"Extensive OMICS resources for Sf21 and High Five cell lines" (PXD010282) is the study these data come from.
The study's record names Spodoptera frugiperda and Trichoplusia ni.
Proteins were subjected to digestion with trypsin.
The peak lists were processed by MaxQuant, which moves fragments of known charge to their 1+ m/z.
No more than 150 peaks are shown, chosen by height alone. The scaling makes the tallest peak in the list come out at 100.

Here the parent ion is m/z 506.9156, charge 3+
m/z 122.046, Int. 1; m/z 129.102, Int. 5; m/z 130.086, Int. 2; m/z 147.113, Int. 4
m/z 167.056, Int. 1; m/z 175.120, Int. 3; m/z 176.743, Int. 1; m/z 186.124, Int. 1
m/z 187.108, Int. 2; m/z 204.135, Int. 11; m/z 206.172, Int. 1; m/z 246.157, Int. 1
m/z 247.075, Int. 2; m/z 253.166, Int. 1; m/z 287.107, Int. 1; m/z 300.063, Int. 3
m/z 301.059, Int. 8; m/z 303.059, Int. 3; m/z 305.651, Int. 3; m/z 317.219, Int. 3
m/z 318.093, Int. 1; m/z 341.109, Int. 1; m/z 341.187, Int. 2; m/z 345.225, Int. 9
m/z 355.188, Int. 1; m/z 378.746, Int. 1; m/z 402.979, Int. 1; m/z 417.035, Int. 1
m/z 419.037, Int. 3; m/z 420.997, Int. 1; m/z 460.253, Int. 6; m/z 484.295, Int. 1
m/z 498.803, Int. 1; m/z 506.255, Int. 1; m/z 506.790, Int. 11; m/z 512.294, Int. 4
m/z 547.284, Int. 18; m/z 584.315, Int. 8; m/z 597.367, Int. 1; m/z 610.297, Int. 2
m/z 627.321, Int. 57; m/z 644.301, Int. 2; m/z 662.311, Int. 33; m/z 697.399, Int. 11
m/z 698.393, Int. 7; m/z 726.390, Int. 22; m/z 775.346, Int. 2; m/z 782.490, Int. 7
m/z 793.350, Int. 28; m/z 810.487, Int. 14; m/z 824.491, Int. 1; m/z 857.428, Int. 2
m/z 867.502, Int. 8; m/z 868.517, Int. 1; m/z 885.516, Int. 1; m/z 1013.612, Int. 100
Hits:
#1 LRNQDVMDSDVAR, confident, 99%
Modifications: none | Calculated monoisotopic mass: 1517.7256 Da | Backbone bonds with an ion: 9 of 12 | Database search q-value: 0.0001 | Protein match: DNA replication licensing factor MCM3 (LOC113493407, A0A7E5VFW3) | Position in protein: 596-608 | Taxon: Trichoplusia ni
Annotated peaks: 627.321 b5 | 662.311 y6 | 793.350 y7 | 726.390 b6 | 547.284 y5 | 345.225 y3 | 698.393 a6 | 460.253 y4 | 512.294 b4 | 175.120 y1 | 305.651 b5-NH3++ | 644.301 y6-H2O | 857.428 b7 | 247.075 int(MD) | 610.297 b5-NH3 | 775.346 y7-H2O | 253.166 b2-NH3 | 318.093 int(DSD) | 246.157 y2 | 355.188 b6-NH3++